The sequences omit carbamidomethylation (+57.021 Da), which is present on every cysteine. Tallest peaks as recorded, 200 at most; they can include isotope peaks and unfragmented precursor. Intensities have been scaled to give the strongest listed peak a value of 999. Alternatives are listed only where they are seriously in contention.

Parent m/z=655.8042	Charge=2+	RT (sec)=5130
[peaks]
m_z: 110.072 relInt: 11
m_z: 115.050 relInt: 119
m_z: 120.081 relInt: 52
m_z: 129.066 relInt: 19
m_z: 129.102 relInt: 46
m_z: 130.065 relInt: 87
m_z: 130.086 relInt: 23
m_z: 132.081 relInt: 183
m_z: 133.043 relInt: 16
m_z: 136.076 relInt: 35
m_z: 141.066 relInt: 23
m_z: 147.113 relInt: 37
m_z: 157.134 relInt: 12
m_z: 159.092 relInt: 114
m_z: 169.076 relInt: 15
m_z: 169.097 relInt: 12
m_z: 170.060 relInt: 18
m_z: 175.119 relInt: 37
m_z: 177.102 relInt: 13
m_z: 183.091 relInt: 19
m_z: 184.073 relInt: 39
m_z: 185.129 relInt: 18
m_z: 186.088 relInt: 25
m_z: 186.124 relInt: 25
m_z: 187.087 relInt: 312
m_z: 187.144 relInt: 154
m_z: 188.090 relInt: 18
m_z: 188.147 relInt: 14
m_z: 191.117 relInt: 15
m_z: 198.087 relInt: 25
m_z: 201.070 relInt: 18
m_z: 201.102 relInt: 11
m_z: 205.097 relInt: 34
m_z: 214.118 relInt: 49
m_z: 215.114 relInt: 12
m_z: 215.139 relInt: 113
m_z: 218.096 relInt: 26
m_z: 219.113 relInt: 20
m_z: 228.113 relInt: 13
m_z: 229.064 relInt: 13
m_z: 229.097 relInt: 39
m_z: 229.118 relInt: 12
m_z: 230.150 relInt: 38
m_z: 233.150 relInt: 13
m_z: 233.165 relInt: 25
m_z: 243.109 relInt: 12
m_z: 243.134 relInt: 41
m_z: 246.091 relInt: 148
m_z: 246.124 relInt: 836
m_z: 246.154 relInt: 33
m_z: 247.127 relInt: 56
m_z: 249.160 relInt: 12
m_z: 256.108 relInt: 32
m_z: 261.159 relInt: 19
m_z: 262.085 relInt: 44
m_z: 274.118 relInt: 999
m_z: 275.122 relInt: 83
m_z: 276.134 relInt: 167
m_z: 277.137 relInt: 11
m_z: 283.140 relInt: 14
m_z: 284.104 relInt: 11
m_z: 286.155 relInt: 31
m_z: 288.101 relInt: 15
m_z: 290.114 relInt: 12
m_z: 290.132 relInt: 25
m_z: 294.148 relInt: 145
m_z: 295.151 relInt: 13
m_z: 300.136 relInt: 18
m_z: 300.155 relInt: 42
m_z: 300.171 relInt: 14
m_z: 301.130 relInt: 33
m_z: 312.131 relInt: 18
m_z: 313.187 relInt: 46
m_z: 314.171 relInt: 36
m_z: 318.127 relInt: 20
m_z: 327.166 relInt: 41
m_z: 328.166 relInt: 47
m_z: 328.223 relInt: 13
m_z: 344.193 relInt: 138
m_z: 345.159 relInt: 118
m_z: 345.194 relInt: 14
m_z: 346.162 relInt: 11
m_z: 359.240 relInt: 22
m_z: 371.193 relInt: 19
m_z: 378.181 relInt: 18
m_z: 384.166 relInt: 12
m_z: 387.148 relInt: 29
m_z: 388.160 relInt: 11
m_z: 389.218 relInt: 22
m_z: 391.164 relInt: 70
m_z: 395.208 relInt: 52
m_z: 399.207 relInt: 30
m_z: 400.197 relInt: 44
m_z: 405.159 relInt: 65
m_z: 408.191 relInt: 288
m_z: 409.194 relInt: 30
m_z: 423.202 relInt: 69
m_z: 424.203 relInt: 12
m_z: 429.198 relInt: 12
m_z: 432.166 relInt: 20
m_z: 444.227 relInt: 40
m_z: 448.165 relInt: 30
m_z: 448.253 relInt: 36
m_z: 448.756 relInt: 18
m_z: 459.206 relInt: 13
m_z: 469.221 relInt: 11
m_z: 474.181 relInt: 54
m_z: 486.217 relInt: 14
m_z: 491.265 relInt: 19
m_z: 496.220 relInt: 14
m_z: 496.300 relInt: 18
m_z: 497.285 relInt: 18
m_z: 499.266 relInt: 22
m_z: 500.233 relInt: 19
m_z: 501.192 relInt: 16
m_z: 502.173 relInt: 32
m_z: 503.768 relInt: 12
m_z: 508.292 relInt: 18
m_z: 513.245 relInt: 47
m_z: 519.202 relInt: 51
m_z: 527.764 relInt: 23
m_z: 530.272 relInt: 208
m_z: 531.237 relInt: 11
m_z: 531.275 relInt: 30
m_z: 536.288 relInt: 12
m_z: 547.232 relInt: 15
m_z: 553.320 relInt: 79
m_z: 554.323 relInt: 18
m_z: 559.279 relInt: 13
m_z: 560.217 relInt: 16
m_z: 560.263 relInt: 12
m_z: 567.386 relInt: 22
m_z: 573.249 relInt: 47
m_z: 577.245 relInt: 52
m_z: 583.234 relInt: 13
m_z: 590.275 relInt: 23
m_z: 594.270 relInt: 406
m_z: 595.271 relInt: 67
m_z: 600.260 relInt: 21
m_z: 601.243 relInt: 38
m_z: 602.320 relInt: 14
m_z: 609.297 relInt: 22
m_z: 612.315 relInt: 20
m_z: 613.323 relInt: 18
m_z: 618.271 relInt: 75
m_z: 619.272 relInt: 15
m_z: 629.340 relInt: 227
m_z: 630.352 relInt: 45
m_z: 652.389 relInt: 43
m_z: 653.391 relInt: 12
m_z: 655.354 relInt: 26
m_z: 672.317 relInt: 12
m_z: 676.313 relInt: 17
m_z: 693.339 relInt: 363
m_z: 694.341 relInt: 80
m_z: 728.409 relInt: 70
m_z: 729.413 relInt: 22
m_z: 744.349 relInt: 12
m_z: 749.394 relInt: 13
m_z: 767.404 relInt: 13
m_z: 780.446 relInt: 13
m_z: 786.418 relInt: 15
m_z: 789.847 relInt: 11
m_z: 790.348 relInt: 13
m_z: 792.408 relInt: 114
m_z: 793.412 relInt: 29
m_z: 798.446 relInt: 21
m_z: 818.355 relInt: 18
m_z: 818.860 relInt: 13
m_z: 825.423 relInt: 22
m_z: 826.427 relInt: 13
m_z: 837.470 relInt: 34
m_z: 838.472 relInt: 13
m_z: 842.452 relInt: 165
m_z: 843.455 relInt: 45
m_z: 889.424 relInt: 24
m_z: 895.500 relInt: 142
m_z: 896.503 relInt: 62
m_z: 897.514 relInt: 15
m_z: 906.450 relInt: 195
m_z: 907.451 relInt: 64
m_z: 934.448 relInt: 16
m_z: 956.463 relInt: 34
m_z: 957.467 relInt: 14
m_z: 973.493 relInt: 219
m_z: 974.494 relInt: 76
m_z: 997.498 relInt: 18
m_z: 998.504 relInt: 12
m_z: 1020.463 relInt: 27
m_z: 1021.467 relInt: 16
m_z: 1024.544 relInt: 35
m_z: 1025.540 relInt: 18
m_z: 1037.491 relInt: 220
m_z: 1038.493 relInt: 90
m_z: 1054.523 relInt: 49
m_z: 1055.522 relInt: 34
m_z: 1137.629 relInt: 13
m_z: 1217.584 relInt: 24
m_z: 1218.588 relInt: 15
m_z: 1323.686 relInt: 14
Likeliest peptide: SWMNVVWNM[Oxidation]K
Reliability: very strong
Molecular formula: C59H87N15O15S2 | Intensity explained: 63% | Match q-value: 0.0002 | Species: Phaffia rhodozyma | Neutral mass: 1309.594 Da
Peak labels: 129.102: y1-H2O; 130.086: y1-NH3; 147.113: y1; 159.092: W immonium; 186.124: internal NV-CO; 214.118: internal NV; 218.096: internal MN-CO; 230.150: y2-CH4SO; 246.091: internal MN; 246.124: a2; 247.127: a2 isotope; 256.108: b2-H2O; 262.085: internal NM[Oxidation]; 274.118: b2; 275.122: b2 isotope; 286.155: internal VW; 290.132: internal WM-CO; 294.148: y2; 295.151: y2 isotope; 301.130: internal WN; 313.187: internal NVV; 318.127: internal WM; 344.193: y3-CH4SO; 345.159: internal MNV; 345.194: y3-CH4SO isotope; 346.162: internal MNV isotope; 387.148: b3-H2O; 391.164: y3-NH3; 400.197: internal VWN; 405.159: b3; 408.191: y3; 409.194: y3 isotope; 444.227: internal MNVV; 448.165: internal WNM[Oxidation]; 499.266: internal NVVW; 501.192: b4-H2O; 502.173: b4-NH3; 519.202: b4; 530.272: y4-CH4SO; 531.237: internal WMNV; 531.275: y4-CH4SO isotope; 547.232: internal VWNM[Oxidation]; 577.245: y4-NH3; 590.275: a5; 594.270: y4; 595.271: y4 isotope; 600.260: b5-H2O; 601.243: b5-NH3; 618.271: b5; 619.272: b5 isotope; 629.340: y5-CH4SO; 676.313: y5-NH3; 693.339: y5; 694.341: y5 isotope; 728.409: y6-CH4SO; 729.413: y6-CH4SO isotope; 792.408: y6; 793.412: y6 isotope; 842.452: y7-CH4SO; 843.455: y7-CH4SO isotope; 889.424: y7-NH3; 906.450: y7; 907.451: y7 isotope; 973.493: y8-CH4SO; 974.494: y8-CH4SO isotope; 1020.463: y8-NH3; 1021.467: y8-NH3 isotope; 1037.491: y8; 1038.493: y8 isotope
Looks chimeric with: GGAGSGGGSCYGCGQVGHLAR [z=3] - 115.050: b2; 175.119: y1; 186.088: b3; 243.109: b4; 246.154: y2; 359.240: y3; 496.300: y4; 553.320: y5; 652.389: y6; 780.446: y7; 837.470: y8; 997.498: y9; 1054.523: y10; 1217.584: y11

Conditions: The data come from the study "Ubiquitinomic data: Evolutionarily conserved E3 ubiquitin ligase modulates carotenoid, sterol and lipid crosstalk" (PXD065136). The sample was prepared from Phaffia rhodozyma. The enzyme used for digestion was trypsin. Fragment spectra were generated by HCD and measured on Q Exactive HF-X.